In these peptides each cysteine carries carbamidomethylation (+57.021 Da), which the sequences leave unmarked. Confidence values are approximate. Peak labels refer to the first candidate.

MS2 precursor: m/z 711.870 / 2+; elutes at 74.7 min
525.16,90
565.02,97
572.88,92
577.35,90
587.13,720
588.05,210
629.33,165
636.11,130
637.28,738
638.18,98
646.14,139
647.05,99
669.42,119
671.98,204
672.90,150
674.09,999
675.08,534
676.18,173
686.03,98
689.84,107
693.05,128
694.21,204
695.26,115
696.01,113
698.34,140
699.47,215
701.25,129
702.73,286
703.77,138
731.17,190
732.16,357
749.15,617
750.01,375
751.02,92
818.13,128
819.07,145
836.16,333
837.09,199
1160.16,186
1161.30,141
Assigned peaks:
565.02  b5
587.13  y5
588.05  y5 isotope
636.11  b6
674.09  y6
675.08  y6 isotope
702.73  precursor-H2O(2+)
731.17  b7-H2O
732.16  b7-NH3
749.15  b7
750.01  b7 isotope
818.13  b8-H2O
836.16  b8
837.09  b8 isotope
Top candidate: TSVYNALSPQVLM (leaning)
Observed mass: 1421.725 Da

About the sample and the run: The digesting enzyme was trypsin. The fragments were produced by CID. Fragment m/z values are accurate only to about 0.5.